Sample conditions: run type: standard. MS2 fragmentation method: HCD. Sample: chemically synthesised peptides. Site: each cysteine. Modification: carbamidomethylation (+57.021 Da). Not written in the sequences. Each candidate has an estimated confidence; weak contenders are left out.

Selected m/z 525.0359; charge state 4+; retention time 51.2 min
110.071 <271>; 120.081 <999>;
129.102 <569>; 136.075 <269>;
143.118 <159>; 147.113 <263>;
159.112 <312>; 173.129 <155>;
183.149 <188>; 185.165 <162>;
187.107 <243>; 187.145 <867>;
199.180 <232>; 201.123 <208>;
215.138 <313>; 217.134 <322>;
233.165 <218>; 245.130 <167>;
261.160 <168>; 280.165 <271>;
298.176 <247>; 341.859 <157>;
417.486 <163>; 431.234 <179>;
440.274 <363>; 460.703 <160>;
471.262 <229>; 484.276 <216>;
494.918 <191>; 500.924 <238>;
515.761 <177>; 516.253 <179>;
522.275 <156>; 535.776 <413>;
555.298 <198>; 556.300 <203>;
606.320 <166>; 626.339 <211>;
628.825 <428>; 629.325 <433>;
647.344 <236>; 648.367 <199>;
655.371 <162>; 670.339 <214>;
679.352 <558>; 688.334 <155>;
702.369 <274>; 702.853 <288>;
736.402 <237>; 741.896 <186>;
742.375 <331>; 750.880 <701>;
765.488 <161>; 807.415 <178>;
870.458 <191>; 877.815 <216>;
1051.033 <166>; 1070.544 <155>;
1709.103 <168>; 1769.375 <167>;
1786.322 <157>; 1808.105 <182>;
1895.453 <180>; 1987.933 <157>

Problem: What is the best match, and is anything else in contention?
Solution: {"VSPSLLPFSVEALMADHRK": "99%"}

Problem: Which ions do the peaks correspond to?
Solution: 110.071 immonium H, 120.081 immonium F, 129.102 y1-H2O, 147.113 y1, 159.112 a2, 187.107 b2, 280.165 int. PSL-H2O, 298.176 int. PSL, 440.274 y3, 471.262 y8++, 484.276 b5, 500.924 y13+++, 535.776 y9++, 555.298 y4, 626.339 y5, 628.825 y11++, 629.325 y11++ 13C, 702.369 y12++, 742.375 y13-NH3++, 750.880 y13++, 807.415 y14++, 870.458 y7, 1070.544 y9

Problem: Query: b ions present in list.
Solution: b2 and b5.

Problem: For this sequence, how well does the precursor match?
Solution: Expected m/z 525.0345; deviation +2.7 ppm.